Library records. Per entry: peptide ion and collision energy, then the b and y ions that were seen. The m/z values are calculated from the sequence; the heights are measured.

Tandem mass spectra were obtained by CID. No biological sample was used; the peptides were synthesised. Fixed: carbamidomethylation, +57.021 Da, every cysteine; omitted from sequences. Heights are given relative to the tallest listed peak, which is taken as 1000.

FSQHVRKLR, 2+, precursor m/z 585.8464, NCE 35
175.119 -- 245 <y1>
235.108 -- 31 <b2>
288.203 -- 82 <y2>
363.166 -- 51 <b3>
378.201 -- 20 <b6(2+)>
404.767 -- 245 <y6(2+)>
416.298 -- 449 <y3>
442.248 -- 163 <b7(2+)>
468.796 -- 194 <y7(2+)>
498.791 -- 367 <b8(2+)>
500.225 -- 214 <b4>
512.312 -- 357 <y8(2+)>
572.399 -- 133 <y4>
599.294 -- 235 <b5>
671.468 -- 122 <y5>
755.395 -- 316 <b6>
808.526 -- 51 <y6>
883.490 -- 235 <b7>
936.585 -- 20 <y7>
996.574 -- 1000 <b8>

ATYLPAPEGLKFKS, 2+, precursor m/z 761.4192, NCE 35
336.155 -- 70 <b3>
381.213 -- 20 <y3>
404.732 -- 30 <y7(2+)>
449.239 -- 60 <b4>
453.258 -- 20 <y8(2+)>
509.308 -- 50 <y4>
537.303 -- 100 <y10(2+)>
593.845 -- 80 <y11(2+)>
617.329 -- 30 <b6>
622.392 -- 20 <y5>
644.850 -- 10 <b12(2+)>
675.377 -- 70 <y12(2+)>
679.414 -- 40 <y6>
708.898 -- 110 <b13(2+)>
725.901 -- 30 <y13(2+)>
843.425 -- 20 <b8>
905.509 -- 160 <y8>
976.546 -- 40 <y9>
1013.530 -- 30 <b10>
1073.599 -- 1000 <y10>
1141.625 -- 20 <b11>
1186.683 -- 30 <y11>
1288.694 -- 40 <b12>

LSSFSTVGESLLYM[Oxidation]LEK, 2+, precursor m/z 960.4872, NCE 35
389.239 -- 60 <y3>
435.224 -- 20 <b4>
522.256 -- 20 <b5>
536.275 -- 140 <y4>
599.805 -- 20 <y10(2+)>
623.304 -- 20 <b6>
699.338 -- 360 <y5>
722.372 -- 70 <b7>
743.379 -- 40 <y13(2+)>
779.393 -- 20 <b8>
812.422 -- 220 <y6>
816.913 -- 30 <y14(2+)>
860.429 -- 50 <y15(2+)>
903.945 -- 20 <y16(2+)>
908.436 -- 60 <b9>
925.506 -- 130 <y7>
995.468 -- 30 <b10>
1012.538 -- 270 <y8>
1108.552 -- 40 <b11>
1141.581 -- 160 <y9>
1198.602 -- 1000 <y10>
1221.636 -- 70 <b12>
1297.671 -- 180 <y11>
1384.699 -- 40 <b13>
1398.719 -- 120 <y12>
1485.750 -- 100 <y13>
1531.735 -- 30 <b14>
1644.819 -- 20 <b15>
1773.862 -- 50 <b16>

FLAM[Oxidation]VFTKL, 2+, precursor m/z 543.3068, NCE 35
260.197 -- 190 <y2>
261.160 -- 210 <b2>
332.197 -- 60 <b3>
361.245 -- 140 <y3>
377.712 -- 220 <y6(2+)>
413.231 -- 90 <y7(2+)>
469.773 -- 40 <y8(2+)>
477.760 -- 930 <b8(2+)>
479.232 -- 130 <b4>
508.313 -- 190 <y4>
578.301 -- 340 <b5>
607.381 -- 80 <y5>
725.369 -- 280 <b6>
754.417 -- 110 <y6>
825.454 -- 810 <y7>
826.417 -- 1000 <b7>
938.538 -- 40 <y8>
954.512 -- 370 <b8>

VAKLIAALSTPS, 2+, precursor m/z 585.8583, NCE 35
203.103 -- 670 <y2>
298.710 -- 10 <b6(2+)>
299.208 -- 30 <b3>
304.150 -- 130 <y3>
390.771 -- 20 <b8(2+)>
391.182 -- 210 <y4>
412.292 -- 50 <b4>
434.287 -- 10 <b9(2+)>
484.811 -- 40 <b10(2+)>
500.806 -- 30 <y10(2+)>
504.266 -- 370 <y5>
525.376 -- 470 <b5>
533.337 -- 100 <b11(2+)>
536.324 -- 30 <y11(2+)>
575.304 -- 120 <y6>
596.413 -- 200 <b6>
646.341 -- 270 <y7>
667.450 -- 620 <b7>
759.425 -- 40 <y8>
780.534 -- 1000 <b8>
867.566 -- 230 <b9>
872.509 -- 50 <y9>
968.614 -- 830 <b10>
1000.604 -- 30 <y10>

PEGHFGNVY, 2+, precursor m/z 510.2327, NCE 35
182.081 -- 90 <y1>
227.103 -- 30 <b2>
281.150 -- 60 <y2>
370.162 -- 240 <b7(2+)>
395.193 -- 20 <y3>
397.185 -- 80 <y7(2+)>
419.696 -- 1000 <b8(2+)>
421.183 -- 180 <b4>
452.214 -- 60 <y4>
461.706 -- 20 <y8(2+)>
568.251 -- 120 <b5>
599.282 -- 60 <y5>
625.273 -- 30 <b6>
739.316 -- 140 <b7>
793.363 -- 60 <y7>
838.384 -- 240 <b8>
922.405 -- 20 <y8>

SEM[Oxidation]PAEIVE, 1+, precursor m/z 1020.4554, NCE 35
364.117 -- 30 <b3>
489.255 -- 20 <y4>
532.207 -- 70 <b5>
657.345 -- 410 <y6>
661.250 -- 270 <b6>
774.334 -- 960 <b7>
804.381 -- 150 <y7>
873.402 -- 1000 <b8>

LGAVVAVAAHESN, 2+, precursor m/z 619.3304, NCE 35
220.093 -- 60 <y2>
242.150 -- 90 <b3>
314.638 -- 40 <y6(2+)>
341.218 -- 250 <b4>
349.135 -- 70 <y3>
440.287 -- 370 <b5>
445.266 -- 10 <b10(2+)>
449.225 -- 10 <y9(2+)>
486.194 -- 490 <y4>
498.759 -- 140 <y10(2+)>
509.788 -- 100 <b11(2+)>
511.324 -- 350 <b6>
553.304 -- 550 <b12(2+)>
557.231 -- 540 <y5>
562.788 -- 70 <y12(2+)>
610.392 -- 1000 <b7>
628.269 -- 590 <y6>
681.429 -- 400 <b8>
727.337 -- 460 <y7>
752.466 -- 330 <b9>
798.374 -- 740 <y8>
889.525 -- 230 <b10>
897.442 -- 540 <y9>
996.511 -- 50 <y10>
1018.568 -- 270 <b11>
1067.548 -- 10 <y11>
1105.600 -- 780 <b12>

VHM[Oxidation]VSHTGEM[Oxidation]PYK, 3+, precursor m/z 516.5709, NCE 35
237.135 -- 362 <b2>
354.168 -- 128 <b6(2+)>
384.170 -- 85 <b3>
404.692 -- 149 <b7(2+)>
407.229 -- 21 <y3>
421.192 -- 106 <y7(2+)>
483.238 -- 830 <b4>
489.721 -- 319 <y8(2+)>
533.237 -- 43 <y9(2+)>
554.264 -- 43 <y4>
570.270 -- 21 <b5>
571.242 -- 85 <b10(2+)>
582.771 -- 106 <y10(2+)>
656.289 -- 1000 <y11(2+)>
683.307 -- 21 <y5>
701.300 -- 170 <b12(2+)>
707.329 -- 43 <b6>
724.818 -- 149 <y12(2+)>
740.328 -- 170 <y6>
841.376 -- 192 <y7>